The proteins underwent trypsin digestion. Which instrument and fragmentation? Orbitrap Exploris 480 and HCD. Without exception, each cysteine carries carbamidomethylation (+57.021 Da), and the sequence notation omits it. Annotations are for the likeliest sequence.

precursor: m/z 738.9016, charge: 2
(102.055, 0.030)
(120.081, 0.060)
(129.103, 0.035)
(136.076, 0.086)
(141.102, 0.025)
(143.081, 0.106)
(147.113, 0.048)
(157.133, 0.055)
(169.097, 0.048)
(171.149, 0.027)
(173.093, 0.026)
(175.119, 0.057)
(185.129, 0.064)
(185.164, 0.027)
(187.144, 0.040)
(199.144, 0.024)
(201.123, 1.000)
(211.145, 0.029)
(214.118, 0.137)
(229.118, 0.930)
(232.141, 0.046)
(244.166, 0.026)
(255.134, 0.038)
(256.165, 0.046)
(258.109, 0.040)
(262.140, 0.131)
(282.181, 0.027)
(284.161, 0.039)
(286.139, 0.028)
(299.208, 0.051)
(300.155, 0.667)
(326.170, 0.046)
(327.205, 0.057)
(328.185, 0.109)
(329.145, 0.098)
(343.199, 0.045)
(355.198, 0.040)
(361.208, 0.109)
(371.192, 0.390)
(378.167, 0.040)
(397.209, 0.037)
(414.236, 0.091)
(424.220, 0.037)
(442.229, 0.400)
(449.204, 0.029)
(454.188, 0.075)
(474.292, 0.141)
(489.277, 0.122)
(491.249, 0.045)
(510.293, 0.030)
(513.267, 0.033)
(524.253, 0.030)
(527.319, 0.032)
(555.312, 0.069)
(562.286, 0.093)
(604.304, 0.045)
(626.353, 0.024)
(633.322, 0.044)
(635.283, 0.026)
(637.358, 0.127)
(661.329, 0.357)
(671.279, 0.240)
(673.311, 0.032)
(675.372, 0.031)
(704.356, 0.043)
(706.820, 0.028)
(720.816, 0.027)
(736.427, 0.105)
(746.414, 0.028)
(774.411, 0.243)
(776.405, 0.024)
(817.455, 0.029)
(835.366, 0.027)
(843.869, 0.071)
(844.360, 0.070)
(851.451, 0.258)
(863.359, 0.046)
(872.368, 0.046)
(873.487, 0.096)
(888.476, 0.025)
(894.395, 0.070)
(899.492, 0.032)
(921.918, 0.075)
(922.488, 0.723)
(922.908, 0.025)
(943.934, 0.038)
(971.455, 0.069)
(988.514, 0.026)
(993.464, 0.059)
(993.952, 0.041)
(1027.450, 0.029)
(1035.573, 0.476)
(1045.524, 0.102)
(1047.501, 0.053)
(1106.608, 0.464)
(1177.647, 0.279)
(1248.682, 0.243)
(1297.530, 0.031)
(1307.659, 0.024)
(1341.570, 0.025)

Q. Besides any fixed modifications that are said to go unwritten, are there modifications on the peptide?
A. No, none to report.

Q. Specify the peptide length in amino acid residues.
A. Number of residues: 14.

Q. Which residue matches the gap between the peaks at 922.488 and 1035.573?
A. Subtraction gives 113.085, which matches the residue mass of leucine or isoleucine (L/I) (113.084).

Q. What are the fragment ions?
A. 147.113 y1 +K | 262.140 y2 +D | 361.208 y3 +V | 474.292 y4 +L | 637.358 y5 +Y | 736.427 y6 +V | 851.451 y7 +D | 922.488 y8 +A | 1035.573 y9 +I | 1106.608 y10 +A | 1177.647 y11 +A | 1248.682 y12 +A | 229.118 b2 +DI | 300.155 b3 +A | 371.192 b4 +A | 442.229 b5 +A | 555.312 b6 +I | 626.353 b7 +A | 129.103 y1-H2O | 343.199 y3-H2O | 424.220 b5-H2O | 201.123 a2 | 414.236 a5 | 527.319 a6 | 143.081 int(AA) | 157.133 int(IA-CO) | 185.129 int(IA) | 214.118 int(AAA) | 256.165 int(IAA) | 286.139 int(ADV) | 327.205 int(IAAA) | 378.167 int(DVY) | 449.204 int(ADVY) | 491.249 int(DVYL) | 136.076 imm Y

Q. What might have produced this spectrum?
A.
1. DIAAAIADVYLVDK [99%]
Another precursor seems to contribute: VEVMTPEDHMGDVIGDLNSR/3 at m/z 738.68, with 175.119 y1 | 328.185 b3 | 489.277 y4 | 604.304 y5 | 661.329 y6 | 774.411 y7 | 1045.524 y10